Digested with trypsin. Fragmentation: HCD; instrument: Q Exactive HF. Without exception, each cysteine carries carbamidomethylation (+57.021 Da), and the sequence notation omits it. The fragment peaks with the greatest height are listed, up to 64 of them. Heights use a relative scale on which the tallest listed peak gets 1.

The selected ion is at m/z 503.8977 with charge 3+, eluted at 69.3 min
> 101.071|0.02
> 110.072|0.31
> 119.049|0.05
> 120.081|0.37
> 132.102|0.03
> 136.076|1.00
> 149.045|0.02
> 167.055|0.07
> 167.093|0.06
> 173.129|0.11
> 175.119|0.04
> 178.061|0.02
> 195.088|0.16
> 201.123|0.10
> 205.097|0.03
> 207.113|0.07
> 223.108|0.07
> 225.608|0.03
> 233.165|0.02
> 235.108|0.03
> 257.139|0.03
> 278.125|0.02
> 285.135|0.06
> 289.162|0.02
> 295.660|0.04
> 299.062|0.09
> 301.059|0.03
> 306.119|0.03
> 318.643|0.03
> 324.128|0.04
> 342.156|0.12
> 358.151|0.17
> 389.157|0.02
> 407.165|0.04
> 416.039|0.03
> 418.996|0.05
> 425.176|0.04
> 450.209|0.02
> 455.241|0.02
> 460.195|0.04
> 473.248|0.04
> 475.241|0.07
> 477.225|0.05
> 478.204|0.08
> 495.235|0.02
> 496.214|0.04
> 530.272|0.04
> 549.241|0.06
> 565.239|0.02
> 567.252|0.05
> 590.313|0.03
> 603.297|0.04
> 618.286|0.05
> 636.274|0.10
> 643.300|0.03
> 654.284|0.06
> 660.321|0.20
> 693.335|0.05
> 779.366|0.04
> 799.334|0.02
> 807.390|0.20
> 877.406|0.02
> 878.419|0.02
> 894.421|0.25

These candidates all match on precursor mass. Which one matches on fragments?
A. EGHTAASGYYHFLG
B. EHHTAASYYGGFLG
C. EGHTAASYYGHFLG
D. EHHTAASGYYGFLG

Pick C, EGHTAASYYGHFLG.

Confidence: 0.99
Annotated peaks: 110.072 immonium H, 120.081 immonium F, 136.076 immonium Y, 167.093 GH-28 internal, 195.088 GH internal, 257.139 HF-28 internal, 285.135 HF internal, 306.119 b3-18, 318.643 b7-18(2+), 324.128 b3, 342.156 GHF internal, 358.151 YGH internal, 407.165 b4-18, 425.176 b4, 455.241 y4-18, 473.248 y4, 478.204 b5-18, 496.214 b5, 530.272 y5, 549.241 b6-18, 567.252 b6, 636.274 b7-18, 654.284 b7, 693.335 y6, 799.334 b8-18
Looks chimeric with: ISFGQWNR (2+, m/z 504.26): 175.119 y1, 201.123 b2, 289.162 y2, 475.241 y3, 603.297 y4, 660.321 y5, 807.390 y6, 894.421 y7